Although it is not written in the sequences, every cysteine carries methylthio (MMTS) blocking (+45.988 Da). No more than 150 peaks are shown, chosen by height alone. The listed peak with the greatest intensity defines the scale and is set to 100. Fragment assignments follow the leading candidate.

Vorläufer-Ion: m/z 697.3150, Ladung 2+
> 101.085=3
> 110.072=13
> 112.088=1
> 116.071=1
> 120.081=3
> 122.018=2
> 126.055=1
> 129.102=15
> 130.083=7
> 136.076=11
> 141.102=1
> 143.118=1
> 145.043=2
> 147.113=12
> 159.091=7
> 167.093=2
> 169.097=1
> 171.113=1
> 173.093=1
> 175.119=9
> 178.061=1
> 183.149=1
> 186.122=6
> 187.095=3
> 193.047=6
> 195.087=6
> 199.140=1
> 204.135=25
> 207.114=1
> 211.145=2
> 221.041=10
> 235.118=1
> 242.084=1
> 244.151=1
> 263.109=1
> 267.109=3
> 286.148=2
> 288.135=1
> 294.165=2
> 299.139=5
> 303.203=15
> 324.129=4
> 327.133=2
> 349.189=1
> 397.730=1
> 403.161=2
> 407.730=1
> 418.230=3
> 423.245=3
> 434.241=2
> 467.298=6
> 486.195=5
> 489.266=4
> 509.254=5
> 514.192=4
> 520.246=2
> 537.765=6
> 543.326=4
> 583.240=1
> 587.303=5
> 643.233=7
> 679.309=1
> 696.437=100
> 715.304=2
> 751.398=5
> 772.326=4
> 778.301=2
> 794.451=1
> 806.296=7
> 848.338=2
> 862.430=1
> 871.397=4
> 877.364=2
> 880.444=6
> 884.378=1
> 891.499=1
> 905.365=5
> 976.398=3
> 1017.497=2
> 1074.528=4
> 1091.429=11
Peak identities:
- y1, 147.113
- y2, 204.135
- y3, 303.203
- y4, 418.230
- y5, 489.266
- y7, 751.398
- y8, 880.444
- y9, 1017.497
- y9^2, 509.254
- y10, 1074.528
- y10^2, 537.765
- y11^2, 587.303
- b2, 221.041
- b5, 514.192
- b6, 643.233
- b7, 806.296
- b8, 905.365
- b9, 976.398
- b10, 1091.429
- y1-H2O, 129.102
- y2-H2O, 186.122
- y8-H2O, 862.430
- a2, 193.047
- a5, 486.195
- a7, 778.301
- int. AV-CO, 143.118
- int. GH-CO, 167.093
- int. AV, 171.113
- int. GH, 195.087
- int. HE, 267.109
- int. GHE, 324.129
- H immonium, 110.072
- Y immonium, 136.076
Interpretation: CAVGHEYVADVGK (confident)
Modifications: only the fixed ones | Theoretical neutral mass: 1392.6166 Da | Explained intensity: 51% | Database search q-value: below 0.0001 | Precursor neutral mass: 1392.615 Da | Stretches of unproven order: C1-A2

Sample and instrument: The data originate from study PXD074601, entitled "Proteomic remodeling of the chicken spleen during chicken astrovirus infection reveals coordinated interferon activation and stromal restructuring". The sample material stems from Gallus gallus. The sample: strain: specific-pathogen-free White Leghorn; material: spleen; time: 4 days post-infection. The protease here was trypsin. Measurements were performed with Q Exactive as the instrument.